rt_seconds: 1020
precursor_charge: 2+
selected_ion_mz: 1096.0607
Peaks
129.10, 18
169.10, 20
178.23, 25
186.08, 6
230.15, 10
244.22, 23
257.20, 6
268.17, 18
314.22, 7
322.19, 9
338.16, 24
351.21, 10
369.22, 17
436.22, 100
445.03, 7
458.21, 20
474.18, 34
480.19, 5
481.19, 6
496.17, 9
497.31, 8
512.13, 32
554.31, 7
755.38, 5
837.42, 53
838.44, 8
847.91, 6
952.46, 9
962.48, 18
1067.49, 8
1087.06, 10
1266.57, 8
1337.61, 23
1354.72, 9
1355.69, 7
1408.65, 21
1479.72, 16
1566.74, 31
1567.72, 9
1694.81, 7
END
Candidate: PAVTKKSAAAAQDDGPEAGGPPR - confident, 99%
Modifications: none
Precursor mass error: +1.8 ppm
Explained intensity: 47%
Bonds covered: 13 of 22
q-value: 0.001
From protein: Synaptosomal-associated protein (LOC103508858, A0A3Q0IS99)
Protein positions: 2-24
Species: Diaphorina citri
Measured neutral mass: 2190.107 Da
Order not fixed by the main ion series: P1-A2, T4-K5, A11-Q12, G15-E17, A18-G20, P21-R23
Explained peaks:
  369.22 y3
  554.31 y6
  837.42 y9
  952.46 y10
  1067.49 y11
  1266.57 y13
  1337.61 y14
  1408.65 y15
  1479.72 y16
  1566.74 y17
  1694.81 y18
  847.91 y18(2+)
  962.48 y20(2+)
  169.10 b2
  268.17 b3
  497.31 b5
  1354.72 b14
  351.21 b4-H2O
  1087.06 p-H2O(2+)
  230.15 int(TK)
  257.20 int(KK)

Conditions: This one is from Diaphorina citri. No protease was added before measurement. Instrument for these spectra: Orbitrap Fusion Lumos.